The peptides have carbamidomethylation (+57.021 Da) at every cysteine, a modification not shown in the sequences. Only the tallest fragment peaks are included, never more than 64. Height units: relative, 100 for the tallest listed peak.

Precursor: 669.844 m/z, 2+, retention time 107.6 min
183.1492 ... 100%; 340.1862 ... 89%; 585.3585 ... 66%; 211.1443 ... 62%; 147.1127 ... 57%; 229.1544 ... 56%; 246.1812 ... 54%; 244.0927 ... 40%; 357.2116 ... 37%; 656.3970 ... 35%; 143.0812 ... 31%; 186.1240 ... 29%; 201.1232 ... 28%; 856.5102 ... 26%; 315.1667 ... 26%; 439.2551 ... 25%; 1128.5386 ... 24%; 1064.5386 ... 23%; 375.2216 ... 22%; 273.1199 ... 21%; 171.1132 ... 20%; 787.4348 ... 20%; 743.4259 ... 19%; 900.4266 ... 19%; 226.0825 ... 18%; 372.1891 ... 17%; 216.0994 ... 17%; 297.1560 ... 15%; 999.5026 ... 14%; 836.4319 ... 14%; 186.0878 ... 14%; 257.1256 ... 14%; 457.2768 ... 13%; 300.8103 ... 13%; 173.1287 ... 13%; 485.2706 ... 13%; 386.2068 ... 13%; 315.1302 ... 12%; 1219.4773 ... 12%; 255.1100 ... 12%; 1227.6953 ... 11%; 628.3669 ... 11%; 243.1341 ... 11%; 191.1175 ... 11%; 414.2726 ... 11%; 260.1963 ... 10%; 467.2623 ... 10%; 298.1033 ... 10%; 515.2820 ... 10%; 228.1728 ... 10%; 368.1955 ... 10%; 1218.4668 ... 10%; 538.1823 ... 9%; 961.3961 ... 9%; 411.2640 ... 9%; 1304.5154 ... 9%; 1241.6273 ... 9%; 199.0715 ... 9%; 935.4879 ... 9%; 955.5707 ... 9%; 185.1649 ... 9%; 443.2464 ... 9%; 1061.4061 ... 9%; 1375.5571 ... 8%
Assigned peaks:
147.1127 y1
183.1492 a2
211.1443 b2
260.1963 y2
340.1862 b3
439.2551 b4
836.4319 y7-CH4SO
900.4266 y7
999.5026 y8
1064.5386 y9-CH4SO
1128.5386 y9
1241.6273 y10
Interpretation: PLEVFM[+15.9949]CSVLK
Estimated probability: 0.99
Modified residues: oxidation on M6 | Calculated monoisotopic mass: 1337.6723 Da | Explained intensity: 32% | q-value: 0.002 | Organism: Rattus norvegicus | Neutral mass: 1337.673 Da | Residues the ladder does not order: F5-V9

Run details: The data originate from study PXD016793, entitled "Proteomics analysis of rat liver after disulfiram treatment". Organism: Rattus norvegicus. Liver homogenized in sodium deoxycholate buffer, reduced/alkylated (TCEP, chloroacetamide), trypsin digested, SDB-RPS StageTip cleanup; nanoLC C18 120 min gradient, Q Exactive HF-X DDA top20 HCD positive mode; MaxQuant LFQ. Sample details: strain: Sprague-Dawley; material: liver; treatment: none (standard diet alone); dose: 0 mg/kg body weight; medium: standard diet; time: 12 weeks. The protease here was trypsin. The data were collected using HCD fragmentation.